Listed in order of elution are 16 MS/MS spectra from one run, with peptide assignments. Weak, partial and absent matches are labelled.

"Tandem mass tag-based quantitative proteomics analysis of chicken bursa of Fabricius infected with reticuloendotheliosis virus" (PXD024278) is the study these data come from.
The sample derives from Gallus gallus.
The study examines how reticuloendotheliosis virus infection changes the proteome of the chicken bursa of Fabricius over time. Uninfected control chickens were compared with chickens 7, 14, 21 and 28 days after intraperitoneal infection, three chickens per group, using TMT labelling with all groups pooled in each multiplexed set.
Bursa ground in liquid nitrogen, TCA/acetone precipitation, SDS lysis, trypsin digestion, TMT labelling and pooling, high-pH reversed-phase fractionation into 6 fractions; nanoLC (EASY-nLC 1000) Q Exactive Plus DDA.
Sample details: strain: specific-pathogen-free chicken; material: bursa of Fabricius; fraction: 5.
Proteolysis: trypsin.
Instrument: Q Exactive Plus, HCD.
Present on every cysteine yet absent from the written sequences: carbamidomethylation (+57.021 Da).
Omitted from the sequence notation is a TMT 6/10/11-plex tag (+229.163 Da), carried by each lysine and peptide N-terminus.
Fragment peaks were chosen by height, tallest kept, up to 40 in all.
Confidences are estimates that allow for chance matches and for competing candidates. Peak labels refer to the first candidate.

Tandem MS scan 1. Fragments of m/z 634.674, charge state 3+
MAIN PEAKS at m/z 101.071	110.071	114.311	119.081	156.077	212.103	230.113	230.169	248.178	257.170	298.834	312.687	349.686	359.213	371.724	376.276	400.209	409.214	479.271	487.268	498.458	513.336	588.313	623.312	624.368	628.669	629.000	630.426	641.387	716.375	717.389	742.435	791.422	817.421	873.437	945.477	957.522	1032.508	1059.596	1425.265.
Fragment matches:
- 376.276: y(1)
- 513.336: y(2)
- 257.170: y(2)^2
- 641.387: y(3)
- 742.435: y(4)
- 371.724: y(4)^2
- 957.522: y(6)
- 479.271: y(6)^2
- 359.213: b(1)
- 487.268: b(2)
- 588.313: b(3)
- 716.375: b(4)
- 817.421: b(5)
- 945.477: b(6)
- 1032.508: b(7)
- 624.368: y(3)-NH3
- 312.687: y(3)-NH3^2
- 628.669: precursor-H2O^3
- 629.000: precursor-NH3^3
- 212.103: internal QT-H2O
- 230.113: internal QT
- 101.071: Q immonium
- 110.071: H immonium
- 230.169: intact tag
Candidate: EQTQTQSQTQHK [very high, 99%]

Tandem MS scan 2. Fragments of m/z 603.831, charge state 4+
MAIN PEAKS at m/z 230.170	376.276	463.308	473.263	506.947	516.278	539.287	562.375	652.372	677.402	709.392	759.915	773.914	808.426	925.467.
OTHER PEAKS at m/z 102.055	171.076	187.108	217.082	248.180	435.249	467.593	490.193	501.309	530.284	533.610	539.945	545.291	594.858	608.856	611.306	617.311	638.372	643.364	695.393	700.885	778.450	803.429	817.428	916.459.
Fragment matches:
- 376.276: y(1)
- 463.308: y(2)
- 562.375: y(3)
- 677.402: y(4)
- 778.450: y(5)
- 501.309: b(4)^2
- 608.856: b(6)^2
- 652.372: b(7)^2
- 435.249: b(7)^3
- 709.392: b(8)^2
- 473.263: b(8)^3
- 773.914: b(9)^2
- 516.278: b(9)^3
- 817.428: b(10)^2
- 545.291: b(10)^3
- 925.467: b(12)^2
- 617.311: b(12)^3
- 643.364: b(7)-H2O^2
- 700.885: b(8)-NH3^2
- 808.426: b(10)-H2O^2
- 916.459: b(12)-H2O^2
- 187.108: internal VS
- 217.082: internal ES
- 102.055: E immonium
- 230.170: intact tag
Candidate: KREENTSNESTDVSK at M+1 [very high, 99%]

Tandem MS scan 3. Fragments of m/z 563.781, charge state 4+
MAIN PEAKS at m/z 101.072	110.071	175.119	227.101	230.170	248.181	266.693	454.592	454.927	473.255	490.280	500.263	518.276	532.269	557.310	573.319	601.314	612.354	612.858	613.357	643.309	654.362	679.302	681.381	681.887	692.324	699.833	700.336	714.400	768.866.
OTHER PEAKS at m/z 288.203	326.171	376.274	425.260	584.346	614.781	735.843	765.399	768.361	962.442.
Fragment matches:
- 376.274: y(1)
- 266.693: y(2)^2
- 643.309: y(8)^2
- 700.336: y(9)^2
- 768.866: y(10)^2
- 473.255: b(2)
- 601.314: b(3)
- 714.400: b(4)
- 573.319: a(3)
- 101.072: Q immonium
- 110.071: H immonium
- 230.170: intact tag
Candidate: ENQIHNSEN(deam)FCDRK at M+2 [very low, 35%]; alternatively ENQIHN(deam)SENFCDRK at M+2 [very low, 10%]; alternatively another sequence or form [low, 55%]

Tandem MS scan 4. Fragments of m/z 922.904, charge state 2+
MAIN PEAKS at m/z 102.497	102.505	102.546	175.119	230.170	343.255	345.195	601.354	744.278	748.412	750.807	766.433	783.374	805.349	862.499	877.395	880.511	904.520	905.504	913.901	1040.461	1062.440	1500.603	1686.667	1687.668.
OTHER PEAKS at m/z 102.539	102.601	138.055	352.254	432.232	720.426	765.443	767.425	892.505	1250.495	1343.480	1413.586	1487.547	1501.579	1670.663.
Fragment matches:
- 783.374: y(4)
- 1250.495: y(9)
- 1413.586: y(10)
- 1500.603: y(11)
- 750.807: y(11)^2
- 345.195: b(1)
- 432.232: b(2)
- 1062.440: b(8)
- 913.901: precursor-H2O^2
- 230.170: intact tag
Candidate: DSYGAMADCCSK with a sodium ion in place of a proton (+21.982 Da) (unlocalised) [very low, 35%]; alternatively another sequence or form [moderate, 65%]

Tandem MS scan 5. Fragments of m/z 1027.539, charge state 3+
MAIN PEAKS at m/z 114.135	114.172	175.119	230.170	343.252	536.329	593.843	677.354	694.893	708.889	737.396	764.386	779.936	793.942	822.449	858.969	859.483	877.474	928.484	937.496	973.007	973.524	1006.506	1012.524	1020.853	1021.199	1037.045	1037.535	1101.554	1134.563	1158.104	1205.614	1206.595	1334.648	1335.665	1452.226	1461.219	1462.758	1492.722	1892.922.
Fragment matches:
- 175.119: y(1)
- 677.354: y(6)
- 764.386: y(7)
- 877.474: y(8)
- 1006.506: y(9)
- 1134.563: y(10)
- 1205.614: y(11)
- 1334.648: y(12)
- 1492.722: y(14)
- 1892.922: y(18)
- 343.252: b(1)
- 536.329: b(5)^2
- 593.843: b(6)^2
- 708.889: b(8)^2
- 737.396: b(9)^2
- 793.942: b(10)^2
- 822.449: b(11)^2
- 937.496: b(13)^2
- 973.007: b(14)^2
- 1037.045: b(15)^2
- 1101.554: b(16)^2
- 1158.104: b(17)^2
- 928.484: b(13)-H2O^2
- 1020.853: precursor-H2O^3
- 1021.199: precursor-NH3^3
- 230.170: intact tag
Candidate: LQNKEDTEGLGTEAQELSSQTVSR at M+2 [very high, 99%]

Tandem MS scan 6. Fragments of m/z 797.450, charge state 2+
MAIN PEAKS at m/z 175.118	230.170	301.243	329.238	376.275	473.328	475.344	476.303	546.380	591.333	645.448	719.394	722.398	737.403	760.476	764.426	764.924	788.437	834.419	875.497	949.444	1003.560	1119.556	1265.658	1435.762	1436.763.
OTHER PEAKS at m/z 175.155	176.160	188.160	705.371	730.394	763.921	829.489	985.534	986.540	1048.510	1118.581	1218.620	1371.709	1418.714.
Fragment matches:
- 376.275: y(1)
- 475.344: y(2)
- 546.380: y(3)
- 645.448: y(4)
- 760.476: y(5)
- 875.497: y(6)
- 1003.560: y(7)
- 1118.581: y(8)
- 1265.658: y(9)
- 329.238: b(1)
- 476.303: b(2)
- 591.333: b(3)
- 719.394: b(4)
- 834.419: b(5)
- 949.444: b(6)
- 1048.510: b(7)
- 1119.556: b(8)
- 1218.620: b(9)
- 986.540: y(7)-NH3
- 301.243: a(1)
- 788.437: precursor-H2O^2
- 230.170: intact tag
Candidate: VFDQN(deam)DVAVK [very high, 99%]

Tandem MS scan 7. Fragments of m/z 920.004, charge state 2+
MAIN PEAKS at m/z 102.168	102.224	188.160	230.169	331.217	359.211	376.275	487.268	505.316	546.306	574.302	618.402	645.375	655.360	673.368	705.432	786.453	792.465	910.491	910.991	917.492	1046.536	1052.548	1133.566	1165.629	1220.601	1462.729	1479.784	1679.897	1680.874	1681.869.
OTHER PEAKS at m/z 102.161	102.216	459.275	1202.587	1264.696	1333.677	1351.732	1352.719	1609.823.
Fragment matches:
- 376.275: y(1)
- 505.316: y(2)
- 618.402: y(3)
- 705.432: y(4)
- 792.465: y(5)
- 1052.548: y(7)
- 1165.629: y(8)
- 1264.696: y(9)
- 1351.732: y(10)
- 1479.784: y(11)
- 359.211: b(1)
- 487.268: b(2)
- 574.302: b(3)
- 673.368: b(4)
- 786.453: b(5)
- 917.492: b(6)
- 1046.536: b(7)
- 1133.566: b(8)
- 1220.601: b(9)
- 1333.677: b(10)
- 1462.729: b(11)
- 655.360: b(4)-H2O
- 1202.587: b(9)-H2O
- 331.217: a(1)
- 459.275: a(2)
- 546.306: a(3)
- 645.375: a(4)
- 910.491: precursor-H2O^2
- 910.991: precursor-NH3^2
- 230.169: intact tag
Candidate: EQSVLMESSIEK at M+1 [very high, 99%]

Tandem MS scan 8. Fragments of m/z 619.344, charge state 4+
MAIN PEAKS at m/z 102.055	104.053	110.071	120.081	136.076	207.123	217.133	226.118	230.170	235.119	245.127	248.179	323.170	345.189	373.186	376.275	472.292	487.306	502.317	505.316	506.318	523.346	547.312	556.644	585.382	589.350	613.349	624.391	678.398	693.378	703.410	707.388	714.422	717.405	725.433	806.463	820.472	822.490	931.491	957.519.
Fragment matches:
- 376.275: y(1)
- 505.316: y(2)
- 693.378: y(4)
- 806.463: y(5)
- 472.292: b(2)
- 585.382: b(3)
- 714.422: b(4)
- 717.405: b(9)^2
- 556.644: b(11)^3
- 613.349: b(13)^3
- 487.306: y(2)-H2O
- 502.317: internal SGK
- 589.350: internal SSGK
- 102.055: E immonium
- 104.053: M immonium
- 110.071: H immonium
- 230.170: intact tag
- 506.318: y(2) iso1
Candidate: ELIEMSSGKPHLGMEK at M+1 [high, 90%]

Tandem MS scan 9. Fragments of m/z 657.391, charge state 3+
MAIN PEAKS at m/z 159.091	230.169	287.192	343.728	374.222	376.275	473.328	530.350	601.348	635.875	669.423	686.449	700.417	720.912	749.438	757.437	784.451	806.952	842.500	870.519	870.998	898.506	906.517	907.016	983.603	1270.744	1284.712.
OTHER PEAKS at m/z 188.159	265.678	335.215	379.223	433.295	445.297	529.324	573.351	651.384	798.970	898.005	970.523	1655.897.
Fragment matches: none made
Candidate: unknown

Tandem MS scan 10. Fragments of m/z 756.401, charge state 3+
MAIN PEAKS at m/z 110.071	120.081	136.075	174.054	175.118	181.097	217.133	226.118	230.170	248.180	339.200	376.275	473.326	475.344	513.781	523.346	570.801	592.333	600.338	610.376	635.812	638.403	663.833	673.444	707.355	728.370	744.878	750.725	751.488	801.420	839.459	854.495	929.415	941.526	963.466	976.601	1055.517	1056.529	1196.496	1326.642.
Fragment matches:
- 376.275: y(1)
- 523.346: y(2)
- 610.376: y(3)
- 854.495: y(5)
- 941.526: y(6)
- 513.781: b(6)^2
- 570.801: b(7)^2
- 663.833: b(9)^2
- 707.355: b(10)^2
- 750.725: precursor-NH3^3
- 120.081: F immonium
- 230.170: intact tag
Candidate: LREPWN(deam)NADSPFSFK [high, 90%]

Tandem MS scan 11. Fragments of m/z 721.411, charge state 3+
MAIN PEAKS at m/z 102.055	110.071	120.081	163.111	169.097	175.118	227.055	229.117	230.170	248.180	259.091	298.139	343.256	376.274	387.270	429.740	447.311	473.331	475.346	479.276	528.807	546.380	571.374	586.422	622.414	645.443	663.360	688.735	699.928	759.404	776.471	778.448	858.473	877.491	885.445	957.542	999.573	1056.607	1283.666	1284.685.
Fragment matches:
- 376.274: y(1)
- 447.311: y(2)
- 546.380: y(3)
- 645.443: y(4)
- 759.404: b(5)
- 858.473: b(6)
- 957.542: b(7)
- 1056.607: b(8)
- 229.117: internal EV
- 259.091: internal EE
- 102.055: E immonium
- 230.170: intact tag
Candidate: ALESEVVVEEAMVVAK at M+1 [very high, 99%]

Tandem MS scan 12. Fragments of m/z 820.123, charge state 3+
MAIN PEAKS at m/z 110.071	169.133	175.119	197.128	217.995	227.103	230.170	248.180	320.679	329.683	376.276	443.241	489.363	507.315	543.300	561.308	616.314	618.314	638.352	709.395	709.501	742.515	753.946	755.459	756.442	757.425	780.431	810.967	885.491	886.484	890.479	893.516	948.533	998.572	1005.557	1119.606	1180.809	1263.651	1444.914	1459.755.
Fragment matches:
- 376.276: y(1)
- 507.315: y(2)
- 638.352: y(3)
- 709.395: y(4)
- 780.431: y(5)
- 893.516: y(6)
- 1119.606: y(8)
- 1263.651: y(10)
- 561.308: b(3)
- 757.425: b(5)
- 885.491: b(6)
- 998.572: b(7)
- 543.300: b(3)-H2O
- 169.133: internal PV-CO
- 197.128: internal PV
- 227.103: internal PE
- 230.170: intact tag
Candidate: ETTPVQLPVSGPELAAMMK at M+1 [very high, 99%]

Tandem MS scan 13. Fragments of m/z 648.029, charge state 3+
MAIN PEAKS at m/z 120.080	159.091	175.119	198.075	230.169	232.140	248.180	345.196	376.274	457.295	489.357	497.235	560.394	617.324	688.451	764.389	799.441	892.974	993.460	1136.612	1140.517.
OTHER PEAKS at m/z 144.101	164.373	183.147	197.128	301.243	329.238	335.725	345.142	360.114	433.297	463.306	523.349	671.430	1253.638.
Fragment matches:
- 376.274: y(1)
- 489.357: y(2)
- 560.394: y(3)
- 688.451: y(4)
- 329.238: b(1)
- 457.295: b(2)
- 617.324: b(3)
- 764.389: b(4)
- 993.460: b(6)
- 671.430: y(4)-NH3
- 301.243: a(1)
- 120.080: F immonium
- 230.169: intact tag
Candidate: VQCFNDFLQALK at M+1 [very high, 99%]

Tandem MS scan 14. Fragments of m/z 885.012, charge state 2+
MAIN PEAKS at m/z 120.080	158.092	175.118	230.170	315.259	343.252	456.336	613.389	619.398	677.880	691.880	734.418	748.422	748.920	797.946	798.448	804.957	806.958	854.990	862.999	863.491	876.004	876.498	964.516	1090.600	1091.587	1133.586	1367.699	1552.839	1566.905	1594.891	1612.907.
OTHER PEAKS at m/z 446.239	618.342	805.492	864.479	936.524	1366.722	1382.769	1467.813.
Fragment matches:
- 175.118: y(1)
- 805.492: y(7)
- 343.252: b(1)
- 456.336: b(2)
- 619.398: b(3)
- 964.516: b(6)
- 1382.769: b(10)
- 1594.891: b(12)
- 158.092: y(1)-NH3
- 1133.586: y(10)-NH3
- 315.259: a(1)
- 1566.905: a(12)
- 876.004: precursor-H2O^2
- 876.498: precursor-NH3^2
- 120.080: F immonium
- 230.170: intact tag
Candidate: LLYPPETGLFLVR plus a sodium ion in place of a proton (+21.982 Da), site not determined [high, 90%]

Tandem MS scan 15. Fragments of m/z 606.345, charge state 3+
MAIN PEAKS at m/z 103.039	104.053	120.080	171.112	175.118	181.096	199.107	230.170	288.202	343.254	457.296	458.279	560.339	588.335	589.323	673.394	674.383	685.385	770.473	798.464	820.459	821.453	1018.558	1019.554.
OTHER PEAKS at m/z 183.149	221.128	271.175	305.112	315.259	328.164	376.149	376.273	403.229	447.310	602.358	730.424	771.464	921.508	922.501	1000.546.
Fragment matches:
- 175.118: y(1)
- 288.202: y(2)
- 403.229: y(3)
- 674.383: y(6)
- 821.453: y(7)
- 922.501: y(8)
- 1019.554: y(9)
- 343.254: b(1)
- 457.296: b(2)
- 588.335: b(3)
- 685.385: b(4)
- 798.464: b(5)
- 271.175: y(2)-NH3
- 315.259: a(1)
- 560.339: a(3)
- 770.473: a(5)
- 171.112: internal PT-CO
- 181.096: internal PT-H2O
- 199.107: internal PT
- 104.053: M immonium
- 120.080: F immonium
- 230.170: intact tag
Candidate: INMPIPTFASLN(deam)LR [very high, 98%]

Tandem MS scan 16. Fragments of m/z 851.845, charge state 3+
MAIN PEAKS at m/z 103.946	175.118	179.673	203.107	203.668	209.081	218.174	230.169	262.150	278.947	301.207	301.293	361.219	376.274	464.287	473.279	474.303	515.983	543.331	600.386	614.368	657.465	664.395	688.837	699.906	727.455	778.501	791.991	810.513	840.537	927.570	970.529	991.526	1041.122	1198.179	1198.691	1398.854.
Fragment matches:
- 175.118: y(1)
- 473.279: y(4)
- 970.529: y(9)
- 664.395: y(10)^2
- 699.906: y(11)^2
- 301.207: b(1)
- 543.331: b(3)
- 614.368: b(4)
- 727.455: b(5)
- 840.537: b(6)
- 927.570: b(7)
- 791.991: b(11)^2
- 230.169: intact tag
Candidate: ALEALLSNIAKPVVSDVQAR at M+1 [very high, 99%]